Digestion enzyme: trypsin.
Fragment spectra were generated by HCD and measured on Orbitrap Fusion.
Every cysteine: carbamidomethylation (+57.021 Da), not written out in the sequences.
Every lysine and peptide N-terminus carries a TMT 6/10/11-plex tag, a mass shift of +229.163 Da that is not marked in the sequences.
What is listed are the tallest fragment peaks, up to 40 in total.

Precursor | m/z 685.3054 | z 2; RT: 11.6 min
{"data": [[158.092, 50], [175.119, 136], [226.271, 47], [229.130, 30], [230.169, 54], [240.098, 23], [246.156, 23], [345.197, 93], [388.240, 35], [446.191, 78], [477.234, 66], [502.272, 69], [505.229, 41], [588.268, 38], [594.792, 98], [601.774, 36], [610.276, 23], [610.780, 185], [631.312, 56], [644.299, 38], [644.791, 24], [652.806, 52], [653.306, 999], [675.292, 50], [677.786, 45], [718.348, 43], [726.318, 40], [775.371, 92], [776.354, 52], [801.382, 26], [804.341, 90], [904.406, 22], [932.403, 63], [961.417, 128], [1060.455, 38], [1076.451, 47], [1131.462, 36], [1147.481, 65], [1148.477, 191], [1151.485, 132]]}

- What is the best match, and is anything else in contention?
  DCM(ox)SEQQAR 99%

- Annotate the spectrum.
  158.092 (y1-NH3), 175.119 (y1), 229.130 (y2-NH3), 230.169 (cleaved tag), 246.156 (y2), 345.197 (b1), 477.234 (a2), 502.272 (y4), 505.229 (b2), 588.268 (b3-CH4SO), 631.312 (y5), 653.306 (precursor-CH4SO++), 675.292 (b4-CH4SO), 718.348 (y6), 801.382 (y7-CH4SO), 804.341 (b5-CH4SO), 932.403 (b6-CH4SO), 961.417 (y8-CH4SO), 1060.455 (b7-CH4SO)

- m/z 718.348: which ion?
  m/z 718.348: y6, the last 6 residues (SEQQAR), charge 1+.